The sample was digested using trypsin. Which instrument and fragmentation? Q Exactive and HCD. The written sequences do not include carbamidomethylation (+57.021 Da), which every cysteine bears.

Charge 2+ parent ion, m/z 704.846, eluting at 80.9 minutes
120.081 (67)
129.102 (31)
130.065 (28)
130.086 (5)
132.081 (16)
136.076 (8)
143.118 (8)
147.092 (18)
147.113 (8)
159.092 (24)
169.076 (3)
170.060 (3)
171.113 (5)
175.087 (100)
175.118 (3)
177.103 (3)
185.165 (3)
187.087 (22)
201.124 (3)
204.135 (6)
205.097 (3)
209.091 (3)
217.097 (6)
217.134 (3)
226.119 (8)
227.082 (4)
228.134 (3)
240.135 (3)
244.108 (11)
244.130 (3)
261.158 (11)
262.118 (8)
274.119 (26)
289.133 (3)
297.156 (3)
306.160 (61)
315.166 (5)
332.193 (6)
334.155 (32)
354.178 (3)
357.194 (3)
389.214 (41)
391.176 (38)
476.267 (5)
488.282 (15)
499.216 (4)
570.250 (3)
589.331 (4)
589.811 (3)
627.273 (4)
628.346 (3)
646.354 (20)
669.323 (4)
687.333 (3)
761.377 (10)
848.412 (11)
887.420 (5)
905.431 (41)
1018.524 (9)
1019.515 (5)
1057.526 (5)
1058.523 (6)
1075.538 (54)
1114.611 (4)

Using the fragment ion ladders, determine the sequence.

The precursor ion (m/z 704.846, charge 2+) has a neutral mass of 1407.677 Da.

y ladder (C-terminus first), start = water + proton (19.018):
y1 147.113: +128.095 = K
y2 261.158: +114.045 = N
y3 332.193: +71.035 = A
y4 389.214: +57.021 = G
y5 488.282: +99.068 = V
y6 589.331: +101.049 = T
y7 646.354: +57.023 = G
y8 761.377: +115.023 = D
y9 848.412: +87.035 = S
y10 905.431: +57.019 = G
y11 1018.524: +113.093 = L/I
y12 1075.538: +57.014 = G
End of the y ladder to MH+: 333.15 = a gap, perhaps F + W

b-ion ladder, read starting at the N-terminus, from a single proton (1.007):
b2 334.155: +333.148 = a gap, perhaps F + W
b3 391.176: +57.021 = G

What the steps support is (333.148 Da)GLGSDGTVGANK; they leave the rest open. Each L may be isoleucine.

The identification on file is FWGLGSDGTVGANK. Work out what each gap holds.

FW accounts for the 333.148 gap (calc. 333.148).
Total: 1407.678 Da calculated, 1407.677 Da from the precursor.

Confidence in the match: very high, 99%
Matched peaks: 120.081 (imm F), 129.102 (y1-H2O), 130.086 (y1-NH3), 143.118 (GL-CO internal), 147.113 (y1), 159.092 (imm W), 171.113 (GL internal), 201.124 (TV internal), 228.134 (GLG internal), 244.108 (WG internal), 244.130 (y2-NH3), 261.158 (y2), 306.160 (a2), 315.166 (y3-NH3), 332.193 (y3), 334.155 (b2), 357.194 (WGL internal), 389.214 (y4), 391.176 (b3), 488.282 (y5), 589.331 (y6), 628.346 (y7-H2O), 646.354 (y7), 761.377 (y8), 848.412 (y9), 887.420 (y10-H2O), 905.431 (y10), 1018.524 (y11), 1057.526 (y12-H2O), 1058.523 (y12-H2O 13C), 1075.538 (y12)